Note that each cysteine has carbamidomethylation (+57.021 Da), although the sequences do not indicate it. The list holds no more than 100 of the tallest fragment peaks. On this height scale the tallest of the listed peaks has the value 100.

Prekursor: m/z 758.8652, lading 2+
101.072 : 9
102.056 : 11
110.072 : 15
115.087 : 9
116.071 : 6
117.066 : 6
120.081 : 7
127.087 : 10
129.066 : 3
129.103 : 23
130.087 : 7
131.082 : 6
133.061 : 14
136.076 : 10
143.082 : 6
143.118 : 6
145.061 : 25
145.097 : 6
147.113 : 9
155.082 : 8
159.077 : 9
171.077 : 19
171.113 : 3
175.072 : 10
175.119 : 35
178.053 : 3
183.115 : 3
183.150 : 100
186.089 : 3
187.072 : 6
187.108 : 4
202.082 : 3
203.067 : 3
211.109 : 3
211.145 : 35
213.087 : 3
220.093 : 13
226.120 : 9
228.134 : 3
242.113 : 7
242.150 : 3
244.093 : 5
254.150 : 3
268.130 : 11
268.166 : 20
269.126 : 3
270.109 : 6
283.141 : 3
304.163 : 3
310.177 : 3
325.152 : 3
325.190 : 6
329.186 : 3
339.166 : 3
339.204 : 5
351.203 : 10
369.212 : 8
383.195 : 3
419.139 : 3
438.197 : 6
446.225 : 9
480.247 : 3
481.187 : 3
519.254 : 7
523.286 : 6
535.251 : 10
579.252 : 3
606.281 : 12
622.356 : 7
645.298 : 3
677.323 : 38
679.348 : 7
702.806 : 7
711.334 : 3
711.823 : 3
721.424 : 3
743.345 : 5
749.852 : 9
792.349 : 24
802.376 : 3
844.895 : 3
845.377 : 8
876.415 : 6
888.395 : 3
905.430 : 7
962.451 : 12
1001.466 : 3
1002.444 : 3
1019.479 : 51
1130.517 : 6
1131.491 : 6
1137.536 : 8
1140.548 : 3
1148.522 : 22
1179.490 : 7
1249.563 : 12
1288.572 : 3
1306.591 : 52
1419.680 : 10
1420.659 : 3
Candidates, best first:
#1 PLGTEGGLDASNTER (high, 99%)
Precursor error: -0.4 ppm
Intensity explained: 55%
Organism: Homo sapiens
Order not shown by the fragments: N12-T13
Assignments:
| m/z | ion |
|---|---|
| 175.12 | y1 |
| 304.16 | y2 |
| 519.25 | y4 |
| 606.28 | y5 |
| 677.32 | y6 |
| 792.35 | y7 |
| 905.43 | y8 |
| 962.45 | y9 |
| 1019.48 | y10 |
| 1148.52 | y11 |
| 1249.56 | y12 |
| 1306.59 | y13 |
| 1419.68 | y14 |
| 211.15 | b2 |
| 268.17 | b3 |
| 369.21 | b4 |
| 1001.47 | y10-H2O |
| 1002.44 | y10-NH3 |
| 1130.52 | y11-H2O |
| 1131.49 | y11-NH3 |
| 1288.57 | y13-H2O |
| 351.20 | b4-H2O |
| 480.25 | b5-H2O |
| 183.15 | a2 |
| 131.08 | int GT-CO |
| 143.12 | int LG-CO |
| 159.08 | int GT |
| 171.11 | int LG |
| 187.07 | int EG |
| 202.08 | int SN |
| 228.13 | int GGL |
| 244.09 | int EGG |
| 102.06 | E immonium |

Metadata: In terms of species, the sample is from Homo sapiens. Sample details: run type: fraction series; material: post-mortem brain tissue; clinical group: dementia; fraction: ERLIC fraction 10. How were the ions fragmented? By HCD.